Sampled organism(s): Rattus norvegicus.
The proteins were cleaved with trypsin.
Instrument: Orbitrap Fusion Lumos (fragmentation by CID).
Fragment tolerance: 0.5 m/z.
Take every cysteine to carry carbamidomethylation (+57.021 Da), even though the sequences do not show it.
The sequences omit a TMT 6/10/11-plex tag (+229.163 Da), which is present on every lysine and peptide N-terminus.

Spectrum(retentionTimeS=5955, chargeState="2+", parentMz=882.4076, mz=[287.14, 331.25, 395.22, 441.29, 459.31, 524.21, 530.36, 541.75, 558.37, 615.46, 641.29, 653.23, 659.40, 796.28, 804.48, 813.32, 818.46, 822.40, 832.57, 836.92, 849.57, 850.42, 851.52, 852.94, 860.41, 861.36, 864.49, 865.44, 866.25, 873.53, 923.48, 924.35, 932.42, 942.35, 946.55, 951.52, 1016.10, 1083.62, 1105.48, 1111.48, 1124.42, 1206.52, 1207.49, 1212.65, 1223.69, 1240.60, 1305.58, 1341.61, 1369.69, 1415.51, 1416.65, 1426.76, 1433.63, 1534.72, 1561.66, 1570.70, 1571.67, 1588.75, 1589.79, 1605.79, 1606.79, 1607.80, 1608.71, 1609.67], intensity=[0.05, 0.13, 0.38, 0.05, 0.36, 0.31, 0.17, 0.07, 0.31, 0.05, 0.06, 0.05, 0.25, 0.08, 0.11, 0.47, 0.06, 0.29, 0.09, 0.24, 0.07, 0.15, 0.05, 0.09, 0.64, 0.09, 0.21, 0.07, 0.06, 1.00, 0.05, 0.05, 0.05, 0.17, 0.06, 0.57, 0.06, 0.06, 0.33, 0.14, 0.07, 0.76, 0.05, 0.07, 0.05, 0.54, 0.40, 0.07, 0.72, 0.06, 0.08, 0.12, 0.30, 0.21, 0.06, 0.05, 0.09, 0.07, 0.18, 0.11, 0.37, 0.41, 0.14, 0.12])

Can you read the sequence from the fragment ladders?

The 2+ precursor ion, m/z 882.4076, has neutral mass 1762.801 Da.

y-ion ladder, read starting at the C-terminus, from H2O plus a proton (19.018):
y(n) 395.22: +376.20 = an unread stretch
y(n) 524.21: +128.99 = E
y(n) 653.23: +129.02 = E
y(n) 813.32: +160.09 = C(+57.02)
y(n) 942.35: +129.03 = E
y(n) 1105.48: +163.13 = Y
y(n) 1206.52: +101.04 = T
y(n) 1305.58: +99.06 = V
y(n) 1433.63: +128.05 = Q
The whole peptide (MH+) lies 330.18 above the last y ion, matching T with the terminal +229.16

We read the b series from the N-terminus, starting from a proton (1.007):
b1 331.25: +330.24 = T with the terminal +229.16
b2 459.31: +128.06 = Q
b3 558.37: +99.06 = V
b4 659.40: +101.03 = T
b5 822.40: +163.00 = Y
b6 951.52: +129.12 = E
b7 1111.48: +159.96 = C(+57.02)
b8 1240.60: +129.12 = E
b9 1369.69: +129.09 = E
b10 1426.76: +57.07 = G
b11 1589.79: +163.03 = Y
Interval from the last b ion to the full peptide (MH+ less H2O): 156.01 = R

Peptide matched to the spectrum: TQVTYECEEGYR, computed mass 1762.804 Da.

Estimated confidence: 0.99
Fragment annotation:
y3 +GYR	395.22
y4 +E	524.21
y5 +E	653.23
y6 +C	813.32
y7 +E	942.35
y8 +Y	1105.48
y9 +T	1206.52
y10 +V	1305.58
y11 +Q	1433.63
b1 +T	331.25
b2 +Q	459.31
b3 +V	558.37
b4 +T	659.40
b5 +Y	822.40
b6 +E	951.52
b7 +C	1111.48
b8 +E	1240.60
b9 +E	1369.69
b10 +G	1426.76
b11 +Y	1589.79
y6-NH3	796.28
y7-H2O	924.35
y11-H2O	1415.51
y11-NH3	1416.65
b2-H2O	441.29
b4-H2O	641.29
b5-H2O	804.48
b8-NH3	1223.69
b11-H2O	1571.67
a3	530.36
a6	923.48
a7	1083.62
a8	1212.65
a9	1341.61
a11	1561.66
p-H2O 2+	873.53
y9 M+1	1207.49